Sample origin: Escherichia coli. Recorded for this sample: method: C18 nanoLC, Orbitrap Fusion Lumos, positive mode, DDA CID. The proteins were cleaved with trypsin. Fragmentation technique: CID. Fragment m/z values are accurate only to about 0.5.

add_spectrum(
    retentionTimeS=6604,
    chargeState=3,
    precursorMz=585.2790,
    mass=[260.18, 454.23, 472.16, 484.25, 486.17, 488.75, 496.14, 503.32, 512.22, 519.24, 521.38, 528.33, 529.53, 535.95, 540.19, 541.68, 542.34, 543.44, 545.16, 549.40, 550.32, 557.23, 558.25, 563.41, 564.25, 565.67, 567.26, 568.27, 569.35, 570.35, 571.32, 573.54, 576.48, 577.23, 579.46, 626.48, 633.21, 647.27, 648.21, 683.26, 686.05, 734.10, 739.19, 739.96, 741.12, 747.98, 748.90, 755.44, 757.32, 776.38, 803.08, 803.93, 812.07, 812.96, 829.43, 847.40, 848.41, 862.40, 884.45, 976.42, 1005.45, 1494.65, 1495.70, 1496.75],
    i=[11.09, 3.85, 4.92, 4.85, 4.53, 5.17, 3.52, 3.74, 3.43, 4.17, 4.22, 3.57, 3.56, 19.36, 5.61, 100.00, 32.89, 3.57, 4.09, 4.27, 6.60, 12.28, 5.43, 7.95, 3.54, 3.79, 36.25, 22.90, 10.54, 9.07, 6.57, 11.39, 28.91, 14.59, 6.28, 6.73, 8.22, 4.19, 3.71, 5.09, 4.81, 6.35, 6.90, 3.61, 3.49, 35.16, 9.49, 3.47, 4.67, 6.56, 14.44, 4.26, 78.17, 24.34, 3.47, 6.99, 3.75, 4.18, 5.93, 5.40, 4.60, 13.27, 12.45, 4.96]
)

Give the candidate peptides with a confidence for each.
EC[Carbamidomethyl]TLETLEEM[Oxidation]LEKL
ID confidence: 0.99

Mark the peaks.
| m/z | ion |
|---|---|
| 812.07 | b_13 2+ |
| 747.98 | b_12 2+ |
| 803.08 | b_13-H2O 2+ |
| 1494.65 | b_12 |
| 1495.70 | b_12 isotope |
| 260.18 | y_2 |
| 633.21 | b_5 |
| 847.40 | b_7 |
| 734.10 | b_6 |
| 579.46 | precursor-H2O 3+ |
| 976.42 | b_8 |
| 488.75 | b_8 2+ |
| 683.26 | b_11 2+ |
| 484.25 | y_4-H2O |
| 486.17 | b_4-H2O |
| 454.23 | y_7 2+ |
| 848.41 | b_7 isotope |
| 829.43 | b_7-H2O |

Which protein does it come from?
DNA-binding protein H-NS (hns, P0ACG0), residues 20 to 33.

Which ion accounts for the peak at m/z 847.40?
The signal at m/z 847.40 is annotated b_7: the first 7 residues (ECTLETL), charge 1+.